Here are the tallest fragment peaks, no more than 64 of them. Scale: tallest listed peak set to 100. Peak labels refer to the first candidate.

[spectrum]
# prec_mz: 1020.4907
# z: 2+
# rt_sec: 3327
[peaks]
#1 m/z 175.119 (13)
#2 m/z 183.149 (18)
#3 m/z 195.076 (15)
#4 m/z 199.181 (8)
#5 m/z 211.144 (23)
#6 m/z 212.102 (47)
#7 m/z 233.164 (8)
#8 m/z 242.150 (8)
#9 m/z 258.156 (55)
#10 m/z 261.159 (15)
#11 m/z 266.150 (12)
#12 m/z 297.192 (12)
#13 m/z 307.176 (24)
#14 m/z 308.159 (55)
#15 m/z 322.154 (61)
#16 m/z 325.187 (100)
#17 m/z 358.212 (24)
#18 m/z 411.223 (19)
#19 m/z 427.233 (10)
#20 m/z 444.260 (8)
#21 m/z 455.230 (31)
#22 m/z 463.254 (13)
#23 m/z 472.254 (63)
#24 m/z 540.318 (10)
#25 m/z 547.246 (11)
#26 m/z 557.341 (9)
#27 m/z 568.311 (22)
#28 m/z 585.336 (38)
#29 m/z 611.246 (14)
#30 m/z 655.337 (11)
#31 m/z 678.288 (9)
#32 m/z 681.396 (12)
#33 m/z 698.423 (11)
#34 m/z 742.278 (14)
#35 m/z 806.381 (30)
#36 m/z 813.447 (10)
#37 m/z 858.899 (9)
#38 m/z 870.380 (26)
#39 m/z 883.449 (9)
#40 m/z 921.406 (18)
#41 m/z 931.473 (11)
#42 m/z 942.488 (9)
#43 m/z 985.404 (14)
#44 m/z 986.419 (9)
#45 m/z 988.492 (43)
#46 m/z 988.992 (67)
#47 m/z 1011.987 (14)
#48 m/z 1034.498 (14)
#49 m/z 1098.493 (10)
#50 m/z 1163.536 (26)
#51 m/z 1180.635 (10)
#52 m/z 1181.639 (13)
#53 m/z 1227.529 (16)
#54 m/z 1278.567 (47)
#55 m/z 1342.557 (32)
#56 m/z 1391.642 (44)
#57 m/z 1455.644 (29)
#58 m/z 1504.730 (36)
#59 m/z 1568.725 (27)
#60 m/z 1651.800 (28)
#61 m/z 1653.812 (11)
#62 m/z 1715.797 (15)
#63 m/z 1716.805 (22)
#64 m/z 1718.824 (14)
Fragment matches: 175.12 y1+; 183.15 int. PL-CO; 195.08 b2-NH3+; 211.14 int. PL; 212.10 b2+; 233.16 int. LF-CO; 258.16 y2-CH4SO+; 261.16 int. LF; 297.19 a3+; 307.18 b3-H2O+; 308.16 b3-NH3+; 322.15 y2+; 325.19 b3+; 358.21 int. PLF; 444.26 a4+; 455.23 b4-NH3+; 472.25 b4+; 547.25 y5-CH4SO+; 557.34 a5+; 568.31 b5-NH3+; 585.34 b5+; 611.25 y5+; 678.29 y6-CH4SO+; 681.40 b6-NH3+; 698.42 b6+; 742.28 y6+; 806.38 y7-CH4SO+; 813.45 b7+; 870.38 y7+; 921.41 y8-CH4SO+; 942.49 b8+; 985.40 y8+; 988.49 p-CH4SO++; 988.99 p-CH4SO++ iso1; 1011.99 p-NH3++; 1098.49 y9+; 1163.54 y10-CH4SO+; 1227.53 y10+; 1278.57 y11-CH4SO+; 1342.56 y11+; 1391.64 y12-CH4SO+; 1455.64 y12+; 1504.73 y13-CH4SO+; 1568.73 y13+; 1651.80 y14-CH4SO+; 1715.80 y14+; 1716.81 y14+ iso1; 1718.82 b15+
First choice: NPLFLLDEIDKMSSDM[Oxidation]R (99%)
Modifications: oxidation on M16; Mass error: -1.7 ppm; Intensity explained: 88%; Bonds covered: 13 of 16; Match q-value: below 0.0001

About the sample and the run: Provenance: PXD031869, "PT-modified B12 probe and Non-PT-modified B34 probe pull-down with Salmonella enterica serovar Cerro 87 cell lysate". The specimen is from Salmonella enterica subsp. enterica serovar Cerro. Experimental condition: strain: Cerro 87; material: cell lysate pull-down; medium: LB; treatment: PT-modified DNA probe B12 pull-down. Cleavage enzyme: trypsin. What were the spectra measured on? Q Exactive.